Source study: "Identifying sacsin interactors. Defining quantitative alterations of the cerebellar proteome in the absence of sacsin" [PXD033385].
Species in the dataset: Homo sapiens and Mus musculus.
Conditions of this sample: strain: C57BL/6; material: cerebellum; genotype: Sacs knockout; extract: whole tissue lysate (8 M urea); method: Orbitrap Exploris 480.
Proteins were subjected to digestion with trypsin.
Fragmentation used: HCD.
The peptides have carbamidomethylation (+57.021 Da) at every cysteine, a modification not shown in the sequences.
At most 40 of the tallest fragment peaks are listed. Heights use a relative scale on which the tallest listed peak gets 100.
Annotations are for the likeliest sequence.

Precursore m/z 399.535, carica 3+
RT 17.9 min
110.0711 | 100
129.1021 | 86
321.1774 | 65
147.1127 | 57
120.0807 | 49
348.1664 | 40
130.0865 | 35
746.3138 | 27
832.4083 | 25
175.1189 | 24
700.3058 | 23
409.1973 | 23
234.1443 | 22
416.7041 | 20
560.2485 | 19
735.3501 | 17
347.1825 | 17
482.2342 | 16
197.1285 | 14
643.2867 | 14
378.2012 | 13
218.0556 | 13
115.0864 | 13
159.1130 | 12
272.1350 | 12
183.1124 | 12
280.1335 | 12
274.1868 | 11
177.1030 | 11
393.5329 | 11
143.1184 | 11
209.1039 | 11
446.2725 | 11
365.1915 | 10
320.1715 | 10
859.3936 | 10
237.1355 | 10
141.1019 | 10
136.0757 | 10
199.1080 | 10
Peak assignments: {"110.07": "immonium H", "129.10": "y1-H2O", "321.18": "y3", "147.11": "y1", "348.17": "b3-NH3", "130.09": "y1-NH3", "746.31": "b7-NH3", "832.41": "y8", "234.14": "y2", "416.70": "y8^2+", "560.25": "b5-NH3", "735.35": "y7", "347.18": "b3-H2O", "482.23": "b9^2+", "280.13": "b5-H2O^2+", "393.53": "precursor-H2O^3+", "365.19": "b3", "859.39": "b8-NH3", "237.14": "y5-H2O^2+"}
Possible peptides:
  QVHPDT[Formyl]GISSK (prob. 85%)
Molecular formula: C50H81N15O19 | Calculated monoisotopic mass: 1195.5833 Da | Cleavages seen: 5 of 10 | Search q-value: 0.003 | Measured neutral mass: 1195.583 Da | Order not fixed by the main ion series: Q1-H3, D5-I8